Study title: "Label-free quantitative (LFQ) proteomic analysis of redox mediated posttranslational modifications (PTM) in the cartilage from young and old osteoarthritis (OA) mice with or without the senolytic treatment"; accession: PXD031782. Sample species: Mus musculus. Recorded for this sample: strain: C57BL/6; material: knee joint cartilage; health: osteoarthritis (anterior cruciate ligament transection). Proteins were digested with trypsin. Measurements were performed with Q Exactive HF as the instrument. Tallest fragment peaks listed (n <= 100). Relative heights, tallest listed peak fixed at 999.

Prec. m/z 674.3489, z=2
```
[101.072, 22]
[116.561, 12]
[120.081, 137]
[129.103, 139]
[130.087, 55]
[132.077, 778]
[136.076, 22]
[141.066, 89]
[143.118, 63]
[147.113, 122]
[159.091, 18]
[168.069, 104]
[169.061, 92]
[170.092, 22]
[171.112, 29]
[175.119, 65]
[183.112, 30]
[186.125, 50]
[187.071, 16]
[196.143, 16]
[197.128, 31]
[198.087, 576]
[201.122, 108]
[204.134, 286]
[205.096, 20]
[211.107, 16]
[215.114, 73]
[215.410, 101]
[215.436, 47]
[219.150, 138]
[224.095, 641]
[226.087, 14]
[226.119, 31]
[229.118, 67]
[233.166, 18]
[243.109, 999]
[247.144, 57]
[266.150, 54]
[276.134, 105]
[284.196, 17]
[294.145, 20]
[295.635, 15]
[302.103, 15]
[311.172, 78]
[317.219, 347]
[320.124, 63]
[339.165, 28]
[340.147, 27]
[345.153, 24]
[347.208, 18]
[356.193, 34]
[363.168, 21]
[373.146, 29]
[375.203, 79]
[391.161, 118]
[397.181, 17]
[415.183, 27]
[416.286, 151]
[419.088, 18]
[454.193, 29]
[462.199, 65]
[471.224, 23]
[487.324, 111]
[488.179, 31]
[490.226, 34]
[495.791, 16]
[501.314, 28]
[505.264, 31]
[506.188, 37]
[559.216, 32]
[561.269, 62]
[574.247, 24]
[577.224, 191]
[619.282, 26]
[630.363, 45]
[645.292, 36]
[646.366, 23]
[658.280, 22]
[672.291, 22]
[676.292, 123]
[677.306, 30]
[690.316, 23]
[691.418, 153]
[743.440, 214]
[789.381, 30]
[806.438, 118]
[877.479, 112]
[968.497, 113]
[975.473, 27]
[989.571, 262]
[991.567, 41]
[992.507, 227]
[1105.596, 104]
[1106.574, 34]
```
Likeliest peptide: (cam)-GQIDADGFAVLGK
ID confidence: medium
Precursor neutral mass: 1346.683 Da
Ion assignments:
243.109: b2
317.219: y3
204.134: y2
992.507: y10
691.418: y7
416.286: y4
129.103: y1-H2O
120.081: imm F
147.113: y1
806.438: y8
391.161: ADGF internal
877.479: y9
487.324: y5
276.134: GFA internal
1105.596: y11
375.203: GFAV internal
215.114: a2
320.124: DGF internal
130.087: y1-NH3
186.125: y2-H2O
356.193: b3
454.193: b4-NH3
339.165: b3-NH3
975.473: y10-NH3
415.183: IDAD internal
471.224: b4
101.072: imm Q
284.196: AVL internal